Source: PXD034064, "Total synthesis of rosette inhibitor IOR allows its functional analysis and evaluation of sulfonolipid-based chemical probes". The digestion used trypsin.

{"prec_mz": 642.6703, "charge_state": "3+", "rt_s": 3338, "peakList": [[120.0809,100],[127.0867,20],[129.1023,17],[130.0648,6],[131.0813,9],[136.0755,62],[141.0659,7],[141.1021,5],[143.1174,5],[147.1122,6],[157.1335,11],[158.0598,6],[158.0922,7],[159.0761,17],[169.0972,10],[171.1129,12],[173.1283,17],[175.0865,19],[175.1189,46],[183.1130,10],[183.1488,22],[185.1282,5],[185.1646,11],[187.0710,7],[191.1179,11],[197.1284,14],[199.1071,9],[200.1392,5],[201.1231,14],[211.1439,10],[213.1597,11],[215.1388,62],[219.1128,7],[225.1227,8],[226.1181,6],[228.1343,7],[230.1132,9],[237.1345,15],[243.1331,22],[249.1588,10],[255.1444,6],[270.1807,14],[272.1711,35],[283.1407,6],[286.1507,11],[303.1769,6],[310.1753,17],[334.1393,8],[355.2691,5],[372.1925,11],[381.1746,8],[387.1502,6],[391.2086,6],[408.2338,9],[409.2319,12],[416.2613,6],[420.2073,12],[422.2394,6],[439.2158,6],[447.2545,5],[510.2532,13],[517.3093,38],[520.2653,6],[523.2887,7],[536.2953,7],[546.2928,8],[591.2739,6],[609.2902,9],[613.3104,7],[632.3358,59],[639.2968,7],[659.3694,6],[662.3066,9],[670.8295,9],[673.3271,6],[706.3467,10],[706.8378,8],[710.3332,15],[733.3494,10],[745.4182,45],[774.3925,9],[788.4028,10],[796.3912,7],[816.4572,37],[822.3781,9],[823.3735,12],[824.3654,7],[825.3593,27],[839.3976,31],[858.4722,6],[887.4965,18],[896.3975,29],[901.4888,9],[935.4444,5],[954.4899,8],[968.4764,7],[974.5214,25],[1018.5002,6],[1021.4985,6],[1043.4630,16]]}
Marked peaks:
158.0922  y1-NH3
175.1189  y1
230.1132  internal-SAA
237.1345  b2
286.1507  y2-NH3
303.1769  y2
391.2086  b3-NH3
408.2338  b3
416.2613  y3
420.2073  b7^2+
517.3093  y4
520.2653  b9^2+
536.2953  b4
632.3358  y5
745.4182  y6
816.4572  y7
822.3781  b7-NH3
839.3976  b7
887.4965  y8
935.4444  b8-NH3
974.5214  y9
1021.4985  b9-H2O
Best match: VHK[+43.0058]QSTDISAAIDTLQR (high)
Modifications: carbamylation on K3 | Calculated monoisotopic mass: 1924.9967 Da | Explained intensity: 29% | Protein: Tetratricopeptide repeat protein 21B (PTSG_12640, F2UGD8) | Position in protein: 854-870 | Measured neutral mass: 1924.989 Da | Stretches of unproven order: V1-H2, S5-D7